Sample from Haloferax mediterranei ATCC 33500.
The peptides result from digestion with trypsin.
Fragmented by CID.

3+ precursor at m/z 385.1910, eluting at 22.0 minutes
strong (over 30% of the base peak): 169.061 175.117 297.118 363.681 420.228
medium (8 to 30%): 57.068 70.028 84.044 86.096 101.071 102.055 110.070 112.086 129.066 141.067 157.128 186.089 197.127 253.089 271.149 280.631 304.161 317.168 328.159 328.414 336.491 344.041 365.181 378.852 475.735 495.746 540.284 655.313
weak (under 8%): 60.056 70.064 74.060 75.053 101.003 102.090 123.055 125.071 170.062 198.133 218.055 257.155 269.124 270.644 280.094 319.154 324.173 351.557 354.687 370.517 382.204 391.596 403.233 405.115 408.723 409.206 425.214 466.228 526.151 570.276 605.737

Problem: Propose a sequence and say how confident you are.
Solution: EGQIADHIDR
Certainty: confident

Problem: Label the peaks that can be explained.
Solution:
- 175.117: y1+
- 403.233: y3+
- 540.284: y4+
- 270.644: y4++
- 655.313: y5+
- 328.159: y5++
- 363.681: y6++
- 420.228: y7++
- 319.154: y5-H2O++
- 475.735: y8-NH3++
- 169.061: b2-H2O+
- 297.118: b3-H2O+
- 102.055: a1+
- 84.044: imm. E-H2O
- 86.096: imm. L/I
- 101.071: imm. Q
- 110.070: imm. H
- 112.086: imm. R-NH3